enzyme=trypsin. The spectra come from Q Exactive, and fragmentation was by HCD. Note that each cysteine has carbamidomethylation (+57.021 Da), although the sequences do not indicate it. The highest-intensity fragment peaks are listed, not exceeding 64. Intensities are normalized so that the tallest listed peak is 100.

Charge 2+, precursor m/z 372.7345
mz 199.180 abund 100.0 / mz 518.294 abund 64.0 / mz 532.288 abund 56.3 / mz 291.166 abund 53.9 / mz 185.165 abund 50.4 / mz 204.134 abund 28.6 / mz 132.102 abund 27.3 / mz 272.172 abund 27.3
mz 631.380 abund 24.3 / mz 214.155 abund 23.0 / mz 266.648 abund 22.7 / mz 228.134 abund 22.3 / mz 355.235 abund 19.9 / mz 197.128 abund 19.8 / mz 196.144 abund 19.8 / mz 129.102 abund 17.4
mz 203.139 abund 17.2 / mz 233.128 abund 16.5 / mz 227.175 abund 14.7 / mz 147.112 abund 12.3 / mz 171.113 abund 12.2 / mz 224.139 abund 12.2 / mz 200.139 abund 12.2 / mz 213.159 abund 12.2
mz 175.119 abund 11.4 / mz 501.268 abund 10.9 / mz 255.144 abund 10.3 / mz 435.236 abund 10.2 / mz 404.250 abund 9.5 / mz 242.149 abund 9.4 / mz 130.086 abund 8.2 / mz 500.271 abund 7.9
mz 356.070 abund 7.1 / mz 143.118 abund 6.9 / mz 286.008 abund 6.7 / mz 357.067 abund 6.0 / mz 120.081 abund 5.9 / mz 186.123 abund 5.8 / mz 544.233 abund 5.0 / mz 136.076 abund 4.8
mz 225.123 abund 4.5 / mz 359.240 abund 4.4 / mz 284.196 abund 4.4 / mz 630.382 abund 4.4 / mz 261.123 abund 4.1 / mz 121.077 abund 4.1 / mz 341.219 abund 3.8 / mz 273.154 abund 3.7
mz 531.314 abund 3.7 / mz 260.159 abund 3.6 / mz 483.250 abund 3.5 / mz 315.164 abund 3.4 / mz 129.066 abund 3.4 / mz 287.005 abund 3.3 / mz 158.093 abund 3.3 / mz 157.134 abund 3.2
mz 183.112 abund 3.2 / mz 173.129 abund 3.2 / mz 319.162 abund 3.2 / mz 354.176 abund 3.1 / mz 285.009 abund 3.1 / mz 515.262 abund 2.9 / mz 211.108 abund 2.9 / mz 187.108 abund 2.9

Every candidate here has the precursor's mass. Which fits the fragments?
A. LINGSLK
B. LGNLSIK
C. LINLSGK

Option C.

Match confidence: almost certain
Annotated peaks: 129.102 y1-18, 130.086 y1-17, 147.112 y1, 186.123 y2-18, 187.108 y2-17, 199.180 a2, 204.134 y2, 227.175 b2, 273.154 y3-18, 291.166 y3, 315.164 int. NLS, 341.219 b3, 404.250 y4, 501.268 y5-17, 518.294 y5, 631.380 y6